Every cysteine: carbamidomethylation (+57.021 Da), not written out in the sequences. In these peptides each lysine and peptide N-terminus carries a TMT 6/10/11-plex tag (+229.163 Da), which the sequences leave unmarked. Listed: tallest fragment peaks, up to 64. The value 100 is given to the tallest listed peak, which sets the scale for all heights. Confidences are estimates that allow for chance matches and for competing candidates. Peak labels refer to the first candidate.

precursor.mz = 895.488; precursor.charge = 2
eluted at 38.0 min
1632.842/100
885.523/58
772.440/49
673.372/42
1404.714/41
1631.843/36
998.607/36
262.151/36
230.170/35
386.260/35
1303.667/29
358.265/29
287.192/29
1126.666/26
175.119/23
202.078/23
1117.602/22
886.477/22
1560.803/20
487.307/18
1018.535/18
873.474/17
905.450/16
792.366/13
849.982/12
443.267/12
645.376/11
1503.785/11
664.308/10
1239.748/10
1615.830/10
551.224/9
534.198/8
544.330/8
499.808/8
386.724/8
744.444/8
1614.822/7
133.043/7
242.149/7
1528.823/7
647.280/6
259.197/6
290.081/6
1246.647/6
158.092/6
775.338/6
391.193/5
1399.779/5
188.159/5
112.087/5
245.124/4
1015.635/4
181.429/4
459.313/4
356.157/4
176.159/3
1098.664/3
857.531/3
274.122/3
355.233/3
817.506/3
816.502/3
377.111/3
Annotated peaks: y1 (175.12) | y2 (262.15) | y3 (391.19) | y4 (551.22) | y5 (664.31) | y6 (792.37) | y7 (905.45) | y8 (1018.54) | y9 (1117.60) | y10 (1246.65) | y11 (1303.67) | y12 (1404.71) | y13 (1503.79) | b1 (287.19) | b2 (386.26) | b3 (487.31) | b4 (544.33) | b5 (673.37) | b6 (772.44) | b7 (885.52) | b8 (998.61) | b9 (1126.67) | b10 (1239.75) | b11 (1399.78) | b12 (1528.82) | y1-NH3 (158.09) | y2-NH3 (245.12) | y4-NH3 (534.20) | y5-NH3 (647.28) | y6-NH3 (775.34) | a1 (259.20) | a2 (358.27) | a3 (459.31) | a5 (645.38) | a6 (744.44) | a7 (857.53) | a9 (1098.66) | prec-H2O++ (886.48) | internal-LQ (242.15) | internal-LC (274.12) | internal-CE (290.08) | internal-LLQ (355.23) | internal-CES (377.11) | immonium R-NH3 (112.09) | immonium C(cam) (133.04) | cleaved tag (230.17)
Best hit: GVTGEVLLQLCESR
Certainty: very strong
Other possibilities: n/a
Formula: C73[13C]4H133N20[15N]O25S | Theoretical neutral mass: 1788.9607 Da | Backbone bonds with an ion: 13 of 13 | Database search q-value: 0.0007 | Measured neutral mass: 1788.961 Da | Order not shown by the fragments: none

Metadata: The analysed material came from Chryseobacterium sp. P567. Experimental condition: strain: WX1; material: cells; time: 24 h; medium: doxycycline degradation medium. Cleaved with trypsin. Mass spectrometer Orbitrap Exploris 480, fragmentation HCD.